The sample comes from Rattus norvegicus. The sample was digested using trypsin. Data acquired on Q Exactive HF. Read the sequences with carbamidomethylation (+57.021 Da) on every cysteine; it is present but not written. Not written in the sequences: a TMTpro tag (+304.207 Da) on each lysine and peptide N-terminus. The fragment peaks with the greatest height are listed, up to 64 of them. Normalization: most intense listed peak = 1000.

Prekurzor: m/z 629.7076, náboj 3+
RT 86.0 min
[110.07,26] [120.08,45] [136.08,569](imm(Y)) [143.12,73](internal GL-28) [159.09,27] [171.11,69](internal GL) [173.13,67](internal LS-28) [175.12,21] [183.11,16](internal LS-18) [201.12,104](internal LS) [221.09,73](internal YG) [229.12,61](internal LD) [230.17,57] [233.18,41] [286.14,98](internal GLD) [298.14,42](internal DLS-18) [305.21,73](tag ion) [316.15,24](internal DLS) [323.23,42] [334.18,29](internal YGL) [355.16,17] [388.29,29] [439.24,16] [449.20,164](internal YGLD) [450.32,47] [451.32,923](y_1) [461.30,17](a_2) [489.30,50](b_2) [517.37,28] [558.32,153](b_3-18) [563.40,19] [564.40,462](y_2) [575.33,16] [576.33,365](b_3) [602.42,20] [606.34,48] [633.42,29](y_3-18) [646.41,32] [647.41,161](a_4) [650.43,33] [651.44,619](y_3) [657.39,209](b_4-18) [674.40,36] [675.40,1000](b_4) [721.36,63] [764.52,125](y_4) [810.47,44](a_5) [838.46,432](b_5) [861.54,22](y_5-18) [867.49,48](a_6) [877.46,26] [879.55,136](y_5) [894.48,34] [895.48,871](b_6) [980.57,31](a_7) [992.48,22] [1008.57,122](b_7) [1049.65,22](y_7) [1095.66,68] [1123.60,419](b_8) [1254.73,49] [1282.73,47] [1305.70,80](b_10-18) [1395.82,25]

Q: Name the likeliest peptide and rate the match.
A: {"PSSVYGLDLSIK": "99%"}

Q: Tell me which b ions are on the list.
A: b2, b3, b4, b5, b6, b7 and b8.

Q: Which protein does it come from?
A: Protein piccolo (Pclo, Q9JKS6), residues 4241 to 4252.